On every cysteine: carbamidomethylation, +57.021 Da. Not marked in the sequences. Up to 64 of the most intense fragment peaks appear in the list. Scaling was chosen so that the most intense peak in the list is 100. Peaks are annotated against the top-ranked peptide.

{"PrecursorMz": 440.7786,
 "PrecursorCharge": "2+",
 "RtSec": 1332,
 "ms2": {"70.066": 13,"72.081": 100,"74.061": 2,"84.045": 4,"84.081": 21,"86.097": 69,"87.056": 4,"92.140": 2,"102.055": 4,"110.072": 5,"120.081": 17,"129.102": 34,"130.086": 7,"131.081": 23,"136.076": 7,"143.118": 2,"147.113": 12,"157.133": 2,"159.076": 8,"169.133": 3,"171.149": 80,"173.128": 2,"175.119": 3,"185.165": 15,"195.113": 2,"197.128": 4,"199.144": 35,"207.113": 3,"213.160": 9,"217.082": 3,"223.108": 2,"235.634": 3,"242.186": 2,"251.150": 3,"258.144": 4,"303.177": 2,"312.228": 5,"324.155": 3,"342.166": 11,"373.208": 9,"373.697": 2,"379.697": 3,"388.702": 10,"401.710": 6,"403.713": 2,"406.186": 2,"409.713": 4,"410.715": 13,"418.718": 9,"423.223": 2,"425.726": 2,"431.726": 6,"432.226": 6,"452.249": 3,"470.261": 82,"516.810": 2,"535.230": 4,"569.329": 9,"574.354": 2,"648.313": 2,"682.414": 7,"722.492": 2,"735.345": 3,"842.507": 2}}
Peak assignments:
ion	m/z
y1	147.113
y3	373.208
y4	470.261
y4++	235.634
y5	569.329
y6	682.414
b2	199.144
b3	312.228
y1-H2O	129.102
y1-NH3	130.086
y2-H2O	258.144
y4-H2O	452.249
a2	171.149
int(VP-CO)	169.133
int(VI-CO)	185.165
int(PP)	195.113
int(VP)	197.128
int(VI)	213.160
int(PPE)	324.155
int(VPPE)	423.223
imm P	70.066
imm V	72.081
imm E-H2O	84.045
imm K-NH3	84.081
imm L/I	86.097
imm E	102.055
ID: VVIVPPEK
Conf.: almost certain
Alternative assignments: none close
Elemental formula: C42H73N9O11
Intensity explained: 74%
Bond coverage: 5 of 7
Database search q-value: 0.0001
Protein: Aminotransferase (Cthe_0580, A3DCY7)
Location: 145-152
Measured neutral mass: 879.543 Da
Order not shown by the fragments: P6-E7

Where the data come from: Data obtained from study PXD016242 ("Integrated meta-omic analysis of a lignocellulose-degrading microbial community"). Sample conditions: organism: SEM1b microbial consortium (Ruminiclostridium thermocellum, Coprothermobacter proteolyticus, Methanothermobacter thermautotrophicus and others); material: cells from culture; medium: spruce cellulose medium; time: 23 h. Digestion was done with trypsin. Mass spectrometer Q Exactive, fragmentation HCD.